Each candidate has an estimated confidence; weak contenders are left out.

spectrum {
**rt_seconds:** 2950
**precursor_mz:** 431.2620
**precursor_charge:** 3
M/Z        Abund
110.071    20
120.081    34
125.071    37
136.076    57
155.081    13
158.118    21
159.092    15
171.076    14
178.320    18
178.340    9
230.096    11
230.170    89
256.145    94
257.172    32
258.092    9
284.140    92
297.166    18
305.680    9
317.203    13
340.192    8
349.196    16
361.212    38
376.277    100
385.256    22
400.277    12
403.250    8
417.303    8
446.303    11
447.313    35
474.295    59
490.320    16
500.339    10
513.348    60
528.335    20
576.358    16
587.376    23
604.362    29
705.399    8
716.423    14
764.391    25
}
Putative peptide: (+229.16)-MIIEEAK(+229.16)
Confidence: 0.65
Close rivals: (+229.16)-MLLEEAK(+229.16) [0.35]
Leucine and isoleucine cannot be told apart here.
Measured neutral mass: 1290.764 Da
Fragment matches for the first candidate: y1 376.277; cleaved tag 230.170; b2 474.295; b1 361.212; y2 447.313; b3 587.376; y3 576.358; b4 716.423; a2 446.303; y4 705.399

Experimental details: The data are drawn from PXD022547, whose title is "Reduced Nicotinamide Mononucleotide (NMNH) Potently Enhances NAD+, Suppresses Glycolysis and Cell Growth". Sample origin: Homo sapiens. Sample details: material: cultured cells. Digest: trypsin. Note that the data were acquired on Orbitrap Fusion Lumos with HCD fragmentation.